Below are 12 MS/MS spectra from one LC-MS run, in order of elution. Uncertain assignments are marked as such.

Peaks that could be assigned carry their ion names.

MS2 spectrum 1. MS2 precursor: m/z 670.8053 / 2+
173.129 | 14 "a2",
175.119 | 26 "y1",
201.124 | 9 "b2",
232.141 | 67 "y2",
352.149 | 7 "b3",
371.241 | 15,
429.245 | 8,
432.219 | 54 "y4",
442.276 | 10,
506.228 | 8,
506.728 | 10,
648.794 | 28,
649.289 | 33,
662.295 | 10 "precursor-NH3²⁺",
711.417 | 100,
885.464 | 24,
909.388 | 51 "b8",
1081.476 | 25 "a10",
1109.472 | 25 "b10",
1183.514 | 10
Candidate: TVEVQNTDAEGR with a sodium ion in place of a proton (+21.982 Da); the site is not settled
Probability: 0.40

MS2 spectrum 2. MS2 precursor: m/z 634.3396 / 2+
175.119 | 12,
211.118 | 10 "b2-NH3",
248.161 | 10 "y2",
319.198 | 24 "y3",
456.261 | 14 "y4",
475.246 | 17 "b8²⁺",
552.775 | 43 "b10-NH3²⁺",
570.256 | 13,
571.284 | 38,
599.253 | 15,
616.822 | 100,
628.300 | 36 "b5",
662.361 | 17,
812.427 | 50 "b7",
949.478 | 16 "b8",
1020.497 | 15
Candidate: ARVE[+57.0215]DALHATK
Probability: 0.55
Lower-ranked matches: ARVEDALH[+57.0215]ATK (0.15)

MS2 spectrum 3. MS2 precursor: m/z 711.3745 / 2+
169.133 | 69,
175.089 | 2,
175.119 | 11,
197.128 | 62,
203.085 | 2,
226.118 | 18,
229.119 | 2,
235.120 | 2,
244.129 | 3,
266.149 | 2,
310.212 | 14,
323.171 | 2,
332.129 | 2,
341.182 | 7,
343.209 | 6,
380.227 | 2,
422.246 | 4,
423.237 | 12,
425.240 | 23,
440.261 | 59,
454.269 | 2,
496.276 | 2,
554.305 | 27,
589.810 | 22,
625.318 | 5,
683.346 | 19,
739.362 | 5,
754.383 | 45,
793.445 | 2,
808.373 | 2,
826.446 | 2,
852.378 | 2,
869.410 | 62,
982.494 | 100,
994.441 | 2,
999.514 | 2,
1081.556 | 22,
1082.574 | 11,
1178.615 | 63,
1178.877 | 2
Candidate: unassigned

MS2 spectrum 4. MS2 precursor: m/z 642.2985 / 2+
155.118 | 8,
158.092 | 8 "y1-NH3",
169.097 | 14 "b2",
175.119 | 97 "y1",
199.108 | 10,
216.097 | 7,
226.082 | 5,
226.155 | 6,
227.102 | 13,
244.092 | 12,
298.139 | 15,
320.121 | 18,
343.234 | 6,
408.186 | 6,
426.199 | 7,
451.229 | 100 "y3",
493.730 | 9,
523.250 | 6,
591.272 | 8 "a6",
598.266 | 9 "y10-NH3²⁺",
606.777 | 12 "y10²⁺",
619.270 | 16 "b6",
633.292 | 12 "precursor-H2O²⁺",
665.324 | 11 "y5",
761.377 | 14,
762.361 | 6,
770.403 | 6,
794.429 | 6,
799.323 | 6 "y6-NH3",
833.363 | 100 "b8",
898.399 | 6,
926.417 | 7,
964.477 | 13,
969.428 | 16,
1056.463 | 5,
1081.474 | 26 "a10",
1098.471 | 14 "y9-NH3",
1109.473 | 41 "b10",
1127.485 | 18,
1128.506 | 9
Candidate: APDAIEVDFER with a sodium ion in place of a proton (+21.982 Da) (unlocalised)
Probability: 0.90

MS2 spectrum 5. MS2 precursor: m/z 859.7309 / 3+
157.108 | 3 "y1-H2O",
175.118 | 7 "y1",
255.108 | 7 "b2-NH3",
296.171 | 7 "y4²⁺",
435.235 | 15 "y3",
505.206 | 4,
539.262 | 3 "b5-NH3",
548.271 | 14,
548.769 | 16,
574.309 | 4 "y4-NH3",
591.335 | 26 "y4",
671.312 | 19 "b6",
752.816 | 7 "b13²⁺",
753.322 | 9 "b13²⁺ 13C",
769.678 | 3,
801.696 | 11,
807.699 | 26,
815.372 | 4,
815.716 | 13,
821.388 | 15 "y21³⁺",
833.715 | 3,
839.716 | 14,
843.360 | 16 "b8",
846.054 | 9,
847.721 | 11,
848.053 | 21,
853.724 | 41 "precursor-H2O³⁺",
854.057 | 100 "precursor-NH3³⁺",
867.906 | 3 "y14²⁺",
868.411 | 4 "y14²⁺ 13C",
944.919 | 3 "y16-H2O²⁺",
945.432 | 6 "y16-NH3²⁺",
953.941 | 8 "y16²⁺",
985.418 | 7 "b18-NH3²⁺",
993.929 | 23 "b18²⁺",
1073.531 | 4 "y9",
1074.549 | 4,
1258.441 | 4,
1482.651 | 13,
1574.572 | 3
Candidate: DRGINDGDYVYVDGNPVDRPYR and a sodium ion in place of a proton (+21.982 Da), position not fixed by the fragments
Probability: 0.40

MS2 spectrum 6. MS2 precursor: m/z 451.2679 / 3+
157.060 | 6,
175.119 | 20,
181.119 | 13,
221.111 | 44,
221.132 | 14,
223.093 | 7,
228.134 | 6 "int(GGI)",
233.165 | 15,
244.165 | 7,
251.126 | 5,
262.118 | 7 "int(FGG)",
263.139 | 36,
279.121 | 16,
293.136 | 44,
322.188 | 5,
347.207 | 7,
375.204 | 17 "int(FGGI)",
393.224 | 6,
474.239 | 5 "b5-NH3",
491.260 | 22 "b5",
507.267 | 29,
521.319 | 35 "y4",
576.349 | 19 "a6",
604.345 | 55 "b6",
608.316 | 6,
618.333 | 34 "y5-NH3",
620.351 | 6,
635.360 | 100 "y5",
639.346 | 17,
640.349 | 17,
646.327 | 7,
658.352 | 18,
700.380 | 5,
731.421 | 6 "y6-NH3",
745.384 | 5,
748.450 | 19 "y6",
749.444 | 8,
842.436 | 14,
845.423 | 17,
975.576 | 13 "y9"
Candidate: KTFGGIINGFR[+14.0157]K
Probability: 0.35

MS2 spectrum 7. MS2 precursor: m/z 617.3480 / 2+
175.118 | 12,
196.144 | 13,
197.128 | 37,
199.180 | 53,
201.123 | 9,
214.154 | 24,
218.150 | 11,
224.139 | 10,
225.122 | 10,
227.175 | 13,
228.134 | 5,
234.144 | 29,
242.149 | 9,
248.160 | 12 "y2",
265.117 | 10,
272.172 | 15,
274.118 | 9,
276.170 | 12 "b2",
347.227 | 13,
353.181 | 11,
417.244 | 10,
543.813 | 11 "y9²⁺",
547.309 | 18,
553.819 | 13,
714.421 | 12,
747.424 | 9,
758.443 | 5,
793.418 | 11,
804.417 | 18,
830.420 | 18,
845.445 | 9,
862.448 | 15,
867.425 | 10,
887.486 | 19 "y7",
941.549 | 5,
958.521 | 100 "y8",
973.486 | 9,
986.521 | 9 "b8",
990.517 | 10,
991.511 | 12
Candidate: FKAEIYVLTK, carrying a sodium ion in place of a proton (+21.982 Da) at an undetermined site
Probability: 0.40

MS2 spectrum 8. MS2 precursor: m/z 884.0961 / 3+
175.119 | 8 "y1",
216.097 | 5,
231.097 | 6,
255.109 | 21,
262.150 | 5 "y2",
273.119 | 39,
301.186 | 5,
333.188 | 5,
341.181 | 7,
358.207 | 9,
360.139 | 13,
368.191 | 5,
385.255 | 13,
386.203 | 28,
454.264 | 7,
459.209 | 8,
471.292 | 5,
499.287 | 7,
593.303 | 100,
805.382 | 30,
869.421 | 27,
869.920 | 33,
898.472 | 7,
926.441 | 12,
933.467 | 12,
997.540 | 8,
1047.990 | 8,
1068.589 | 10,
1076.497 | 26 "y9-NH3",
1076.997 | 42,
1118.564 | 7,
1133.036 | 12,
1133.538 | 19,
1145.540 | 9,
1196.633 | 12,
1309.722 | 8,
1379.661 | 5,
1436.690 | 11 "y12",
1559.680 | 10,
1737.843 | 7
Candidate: M[+15.9949]PGFYERLGFSAK[+57.0215]EQTGMVWSR
Probability: 0.10
Lower-ranked matches: M[+15.9949]PGFYERLGFSAKEQTGM[+57.0215]VWSR (0.10); M[+15.9949]PGFYERLGFSAKE[+57.0215]QTGMVWSR (0.05); MP[+15.9949]GFYERLGFSAKEQTGM[+57.0215]VWSR (0.05)

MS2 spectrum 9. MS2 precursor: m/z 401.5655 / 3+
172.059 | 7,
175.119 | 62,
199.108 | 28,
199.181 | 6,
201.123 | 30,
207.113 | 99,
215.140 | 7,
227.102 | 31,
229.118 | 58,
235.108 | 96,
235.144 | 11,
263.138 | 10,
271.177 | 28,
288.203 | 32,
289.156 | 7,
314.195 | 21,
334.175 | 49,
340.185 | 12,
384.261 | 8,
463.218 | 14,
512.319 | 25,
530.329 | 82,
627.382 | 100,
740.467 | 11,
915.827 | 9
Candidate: no reliable match

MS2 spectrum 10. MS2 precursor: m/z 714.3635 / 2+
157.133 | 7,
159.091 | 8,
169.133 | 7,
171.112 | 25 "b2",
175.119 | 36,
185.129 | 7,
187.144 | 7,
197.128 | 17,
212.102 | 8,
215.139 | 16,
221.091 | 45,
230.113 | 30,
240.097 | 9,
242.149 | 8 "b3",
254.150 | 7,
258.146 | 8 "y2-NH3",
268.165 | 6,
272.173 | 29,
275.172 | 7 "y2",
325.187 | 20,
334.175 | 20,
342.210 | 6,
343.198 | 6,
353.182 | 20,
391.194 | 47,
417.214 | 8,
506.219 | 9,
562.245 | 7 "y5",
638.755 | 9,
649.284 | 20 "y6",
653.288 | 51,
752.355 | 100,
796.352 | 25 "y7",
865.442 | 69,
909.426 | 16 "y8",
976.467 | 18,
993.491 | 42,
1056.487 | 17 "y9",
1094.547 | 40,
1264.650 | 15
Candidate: GIAGAFLFSGDDQK picked at isotope +2
Probability: 0.90
Explained intensity: 16%
Further peaks fit a co-eluting peptide: YGLTADGIYNNVK/2 at m/z 714.36, with b2 221.091, b3 334.175, y9 993.491, y10 1094.547, y12 1264.650

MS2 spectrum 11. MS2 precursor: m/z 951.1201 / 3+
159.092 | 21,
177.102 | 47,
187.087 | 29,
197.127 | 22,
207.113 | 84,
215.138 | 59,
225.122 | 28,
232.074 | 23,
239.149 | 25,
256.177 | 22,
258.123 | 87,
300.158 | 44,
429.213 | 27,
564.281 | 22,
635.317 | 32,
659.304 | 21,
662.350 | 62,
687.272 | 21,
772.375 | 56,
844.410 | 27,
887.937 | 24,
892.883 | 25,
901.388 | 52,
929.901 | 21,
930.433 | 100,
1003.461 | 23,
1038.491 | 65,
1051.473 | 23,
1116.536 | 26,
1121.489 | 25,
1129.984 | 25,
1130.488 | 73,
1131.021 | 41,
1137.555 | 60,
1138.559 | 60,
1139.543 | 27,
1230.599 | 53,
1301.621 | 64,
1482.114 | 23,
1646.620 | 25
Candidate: none found

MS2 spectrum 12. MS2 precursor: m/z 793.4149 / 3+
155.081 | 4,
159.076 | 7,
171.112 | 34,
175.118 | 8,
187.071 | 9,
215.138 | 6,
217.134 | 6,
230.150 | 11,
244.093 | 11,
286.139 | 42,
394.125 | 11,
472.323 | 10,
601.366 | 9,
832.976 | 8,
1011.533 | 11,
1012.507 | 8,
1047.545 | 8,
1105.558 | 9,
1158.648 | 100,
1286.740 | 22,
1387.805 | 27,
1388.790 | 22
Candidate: unidentified

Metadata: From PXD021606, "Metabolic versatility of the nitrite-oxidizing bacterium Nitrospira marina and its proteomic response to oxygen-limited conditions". The sample was taken from Nitrospira marina Nb-295. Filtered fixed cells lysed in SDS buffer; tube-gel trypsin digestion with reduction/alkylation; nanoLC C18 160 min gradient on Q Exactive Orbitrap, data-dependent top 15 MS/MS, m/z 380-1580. Conditions of this sample: strain: Nb-295; material: cells. The digestion used trypsin. Data acquired on Q Exactive.